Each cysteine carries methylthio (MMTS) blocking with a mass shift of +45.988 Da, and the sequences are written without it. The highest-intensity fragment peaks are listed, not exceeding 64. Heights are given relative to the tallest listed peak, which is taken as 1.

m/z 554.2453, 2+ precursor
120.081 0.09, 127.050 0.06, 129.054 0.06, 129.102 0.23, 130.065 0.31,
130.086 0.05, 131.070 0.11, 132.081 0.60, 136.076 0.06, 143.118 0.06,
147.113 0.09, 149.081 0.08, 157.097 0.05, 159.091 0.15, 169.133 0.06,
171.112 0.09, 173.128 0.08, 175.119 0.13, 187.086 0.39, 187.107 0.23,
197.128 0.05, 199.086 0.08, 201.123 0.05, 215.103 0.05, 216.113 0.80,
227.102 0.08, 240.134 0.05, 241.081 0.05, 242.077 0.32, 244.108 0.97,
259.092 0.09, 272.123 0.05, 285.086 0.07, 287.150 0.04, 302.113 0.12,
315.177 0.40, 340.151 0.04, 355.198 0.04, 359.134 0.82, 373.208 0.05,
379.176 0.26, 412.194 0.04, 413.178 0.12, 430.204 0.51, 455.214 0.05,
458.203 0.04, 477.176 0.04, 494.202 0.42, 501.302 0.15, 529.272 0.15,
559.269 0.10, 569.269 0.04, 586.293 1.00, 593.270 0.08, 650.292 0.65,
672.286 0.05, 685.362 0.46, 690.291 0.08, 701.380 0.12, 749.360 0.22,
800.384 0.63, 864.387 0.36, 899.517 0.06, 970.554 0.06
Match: GWDVGVN[Deamidated]GM[Oxidation]R 99%
PTMs: deamidation on N7 and oxidation on M9
Elemental formula: C46H70N14O16S
Theoretical neutral mass: 1106.4815 Da
Error: -4.9 ppm
Intensity explained: 63%
Bond coverage: 7 of 9
Precursor neutral mass: 1106.476 Da
Order taken from the database: G1-W2, G8-M9
Interpreted peaks:
120.081 0.09 unassigned, 127.050 0.06 unassigned, 129.054 0.06 unassigned, 129.102 0.23 unassigned, 130.065 0.31 unassigned,
130.086 0.05 unassigned, 131.070 0.11 unassigned, 132.081 0.60 unassigned, 136.076 0.06 unassigned, 143.118 0.06 unassigned,
147.113 0.09 unassigned, 149.081 0.08 unassigned, 157.097 0.05 unassigned, 159.091 0.15 W immonium, 169.133 0.06 unassigned,
171.112 0.09 unassigned, 173.128 0.08 unassigned, 175.119 0.13 y1, 187.086 0.39 unassigned, 187.107 0.23 unassigned,
197.128 0.05 unassigned, 199.086 0.08 unassigned, 201.123 0.05 unassigned, 215.103 0.05 unassigned, 216.113 0.80 a2,
227.102 0.08 unassigned, 240.134 0.05 unassigned, 241.081 0.05 unassigned, 242.077 0.32 unassigned, 244.108 0.97 b2,
259.092 0.09 unassigned, 272.123 0.05 int. DVG, 285.086 0.07 unassigned, 287.150 0.04 unassigned, 302.113 0.12 unassigned,
315.177 0.40 y3-CH4SO, 340.151 0.04 unassigned, 355.198 0.04 unassigned, 359.134 0.82 b3, 373.208 0.05 unassigned,
379.176 0.26 y3, 412.194 0.04 unassigned, 413.178 0.12 unassigned, 430.204 0.51 y4-CH4SO, 455.214 0.05 unassigned,
458.203 0.04 b4, 477.176 0.04 y4-NH3, 494.202 0.42 y4, 501.302 0.15 unassigned, 529.272 0.15 y5-CH4SO,
559.269 0.10 unassigned, 569.269 0.04 unassigned, 586.293 1.00 y6-CH4SO, 593.270 0.08 y5, 650.292 0.65 y6,
672.286 0.05 unassigned, 685.362 0.46 y7-CH4SO, 690.291 0.08 unassigned, 701.380 0.12 unassigned, 749.360 0.22 y7,
800.384 0.63 y8-CH4SO, 864.387 0.36 y8, 899.517 0.06 unassigned, 970.554 0.06 unassigned

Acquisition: Organism of origin: Marchantia polymorpha. Digestion of the proteins employed trypsin. Setup: Orbitrap Exploris 480, HCD.